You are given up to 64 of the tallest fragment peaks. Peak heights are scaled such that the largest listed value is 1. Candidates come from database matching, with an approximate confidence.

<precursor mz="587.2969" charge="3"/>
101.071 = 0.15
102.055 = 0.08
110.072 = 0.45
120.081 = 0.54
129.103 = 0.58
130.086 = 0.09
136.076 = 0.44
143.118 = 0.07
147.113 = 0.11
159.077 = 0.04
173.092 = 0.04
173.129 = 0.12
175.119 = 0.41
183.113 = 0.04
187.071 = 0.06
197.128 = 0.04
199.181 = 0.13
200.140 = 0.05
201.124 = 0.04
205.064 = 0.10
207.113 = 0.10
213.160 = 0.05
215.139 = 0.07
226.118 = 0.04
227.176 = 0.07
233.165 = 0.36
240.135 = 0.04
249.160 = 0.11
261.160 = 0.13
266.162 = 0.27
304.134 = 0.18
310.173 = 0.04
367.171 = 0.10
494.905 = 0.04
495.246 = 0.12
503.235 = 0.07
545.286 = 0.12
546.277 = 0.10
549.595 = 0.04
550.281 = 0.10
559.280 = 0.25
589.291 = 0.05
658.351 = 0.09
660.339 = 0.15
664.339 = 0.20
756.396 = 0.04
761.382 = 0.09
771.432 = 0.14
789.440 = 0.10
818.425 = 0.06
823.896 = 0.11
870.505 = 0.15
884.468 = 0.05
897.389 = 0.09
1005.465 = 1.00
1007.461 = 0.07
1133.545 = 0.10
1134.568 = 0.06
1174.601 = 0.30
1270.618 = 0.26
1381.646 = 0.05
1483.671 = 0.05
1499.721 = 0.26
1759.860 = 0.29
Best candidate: IFTQHKPEDNFIDR (secure)
PTMs: none
Elemental formula: C79H118N22O24
Calculated mass: 1758.8689 Da
From protein: Uncharacterized protein (Tb05.26K5.80, Q57ZX9)
Location: 1178-1191
Protein's organism: Trypanosoma brucei
Observed mass: 1758.869 Da
Stretches of unproven order: T3-Q4, P7-D9, N10-D13
Annotation:
175.119: y1
664.339: y5
1005.465: y8
503.235: y8²⁺
1133.545: y9
1270.618: y10
1499.721: y12
823.896: y13²⁺
261.160: b2
1381.646: y11-NH3
233.165: a2
266.162: int(HK)
367.171: int(TQH)
101.071: imm(Q)
102.055: imm(E)
110.072: imm(H)
120.081: imm(F)

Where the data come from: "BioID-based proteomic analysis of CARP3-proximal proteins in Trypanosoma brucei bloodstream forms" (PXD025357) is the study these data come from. The origin of the sample is Trypanosoma brucei. Sample conditions: material: cells; time: bloodstream form. Proteolysis was carried out with trypsin. Instrument: Q Exactive. The software merged each recognised isotope cluster into one peak at charge 1.